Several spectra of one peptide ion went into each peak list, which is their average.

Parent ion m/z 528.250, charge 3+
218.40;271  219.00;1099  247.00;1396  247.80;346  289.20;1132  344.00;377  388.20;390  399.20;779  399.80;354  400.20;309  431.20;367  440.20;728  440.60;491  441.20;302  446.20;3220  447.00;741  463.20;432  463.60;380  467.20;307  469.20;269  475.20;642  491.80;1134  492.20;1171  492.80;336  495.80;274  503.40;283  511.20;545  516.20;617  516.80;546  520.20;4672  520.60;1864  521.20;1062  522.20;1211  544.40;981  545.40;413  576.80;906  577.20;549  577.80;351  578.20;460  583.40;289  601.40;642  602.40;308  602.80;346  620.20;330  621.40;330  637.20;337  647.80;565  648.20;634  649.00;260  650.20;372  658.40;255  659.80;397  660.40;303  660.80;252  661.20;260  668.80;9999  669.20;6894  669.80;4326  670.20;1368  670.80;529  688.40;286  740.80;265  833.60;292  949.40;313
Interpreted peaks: 289.20 = y3 +GGR, 388.20 = y4 +V, 503.40 = y5 +D, 650.20 = y6 +M[Oxidation], 399.20 = y7^2 +M[Oxidation], 463.20 = y8^2 +Q, 492.20 = y9^2 +G, 520.20 = y10^2 +G, 576.80 = y11^2 +L, 668.80 = y13^2 +PS, 247.00 = b2 +FV, 431.20 = b4 +PS, 544.40 = b5 +L, 601.40 = b6 +G, 658.40 = b7 +G, 583.40 = b6-H2O, 219.00 = a2, 522.20 = parent-H2O^3, 545.40 = b5 isotope, 602.40 = b6 isotope
Top hit: FVPSLGGQM[Oxidation]M[Oxidation]DVGGR
Estimated confidence: 99%
PTMs: oxidation on M9 and oxidation on M10; Chemical formula: C66H107N19O22S2; Matched intensity: 44%

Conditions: The sample originates from Danio rerio. Fragmented using CID. Fragment masses are of low resolution, good to about 0.5 m/z.